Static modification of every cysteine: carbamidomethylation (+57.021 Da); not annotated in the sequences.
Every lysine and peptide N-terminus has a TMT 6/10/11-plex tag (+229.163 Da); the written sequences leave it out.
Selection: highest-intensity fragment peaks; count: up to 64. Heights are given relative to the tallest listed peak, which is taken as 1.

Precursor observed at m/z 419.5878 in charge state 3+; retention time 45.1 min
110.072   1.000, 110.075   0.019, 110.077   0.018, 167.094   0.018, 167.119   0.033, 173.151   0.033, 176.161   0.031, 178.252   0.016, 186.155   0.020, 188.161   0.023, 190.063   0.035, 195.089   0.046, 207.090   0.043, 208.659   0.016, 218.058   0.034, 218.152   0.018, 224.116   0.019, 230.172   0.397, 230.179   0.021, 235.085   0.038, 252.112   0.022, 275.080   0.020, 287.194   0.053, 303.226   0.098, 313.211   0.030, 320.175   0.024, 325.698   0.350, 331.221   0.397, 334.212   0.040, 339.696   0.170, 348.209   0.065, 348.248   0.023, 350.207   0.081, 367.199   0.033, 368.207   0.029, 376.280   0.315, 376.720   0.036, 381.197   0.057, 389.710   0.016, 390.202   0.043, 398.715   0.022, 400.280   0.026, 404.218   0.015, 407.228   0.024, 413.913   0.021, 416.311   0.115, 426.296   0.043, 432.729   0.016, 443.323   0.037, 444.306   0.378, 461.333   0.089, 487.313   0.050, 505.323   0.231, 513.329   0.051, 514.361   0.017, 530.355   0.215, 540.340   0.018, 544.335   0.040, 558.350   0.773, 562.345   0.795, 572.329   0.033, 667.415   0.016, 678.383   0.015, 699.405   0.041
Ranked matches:
1) TINHGEK (prob. 99%)
Mods: only the fixed ones; Theoretical neutral mass: 1255.7290 Da; Explained intensity: 80%; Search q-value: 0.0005; Taxon: Desulfitobacterium hafniense; Order not shown by the fragments: none
Ion assignments: 110.072 = immonium H | 167.094 = internal-HG-CO | 195.089 = internal-HG | 224.116 = internal-NH-CO | 230.172 = cleaved tag | 252.112 = internal-NH | 303.226 = a1 | 331.221 = b1 | 339.696 = b4-NH3++ | 348.209 = b4++ | 350.207 = y4++ | 368.207 = b5-NH3++ | 376.280 = y1 | 376.720 = b5++ | 398.715 = y5-NH3++ | 407.228 = y5++ | 413.913 = prec-NH3+++ | 416.311 = a2 | 426.296 = b2-H2O | 432.729 = b6-NH3++ | 444.306 = b2 | 487.313 = y2-H2O | 505.323 = y2 | 530.355 = a3 | 540.340 = b3-H2O | 544.335 = y3-H2O | 558.350 = b3 | 562.345 = y3 | 678.383 = b4-NH3 | 699.405 = y4

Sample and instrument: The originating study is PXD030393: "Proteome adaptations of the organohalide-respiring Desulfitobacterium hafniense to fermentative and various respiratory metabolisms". Organism(s): Desulfitobacterium hafniense DCB-2. Experimental condition: strain: DCB-2; material: cells; extract: OFF-Gel peptide fraction; fraction: 09. Enzyme: trypsin. MS2 spectra: HCD, acquired on Orbitrap Fusion Lumos.